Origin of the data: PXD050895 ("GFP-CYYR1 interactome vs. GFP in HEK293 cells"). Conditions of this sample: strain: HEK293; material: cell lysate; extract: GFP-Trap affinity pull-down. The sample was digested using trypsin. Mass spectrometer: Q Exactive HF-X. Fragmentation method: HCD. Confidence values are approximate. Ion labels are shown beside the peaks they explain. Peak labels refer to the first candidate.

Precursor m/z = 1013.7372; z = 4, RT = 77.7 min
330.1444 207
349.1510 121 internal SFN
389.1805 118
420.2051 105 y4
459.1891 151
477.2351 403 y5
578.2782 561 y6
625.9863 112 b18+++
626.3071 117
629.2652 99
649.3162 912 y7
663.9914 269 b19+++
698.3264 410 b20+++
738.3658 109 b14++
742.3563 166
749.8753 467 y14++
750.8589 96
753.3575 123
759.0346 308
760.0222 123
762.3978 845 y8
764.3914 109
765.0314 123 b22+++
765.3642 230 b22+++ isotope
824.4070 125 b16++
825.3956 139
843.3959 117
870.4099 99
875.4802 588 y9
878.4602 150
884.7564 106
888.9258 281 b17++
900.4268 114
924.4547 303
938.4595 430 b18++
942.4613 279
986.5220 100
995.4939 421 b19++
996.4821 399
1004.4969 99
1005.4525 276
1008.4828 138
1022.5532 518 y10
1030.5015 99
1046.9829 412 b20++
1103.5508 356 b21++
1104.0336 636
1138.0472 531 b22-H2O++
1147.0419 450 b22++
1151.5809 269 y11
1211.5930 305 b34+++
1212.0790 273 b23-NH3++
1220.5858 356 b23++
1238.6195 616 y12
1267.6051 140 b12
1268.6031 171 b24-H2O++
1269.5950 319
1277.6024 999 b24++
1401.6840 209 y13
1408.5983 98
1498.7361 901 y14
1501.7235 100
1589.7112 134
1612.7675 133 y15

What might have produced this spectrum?
SNTTSKPSHLVDAHTAEVNCLSFNPYSEFILATGSADK
Match probability: 99%

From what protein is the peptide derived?
Histone-binding protein RBBP7 (RBBP7, Q16576), residues 258 to 295.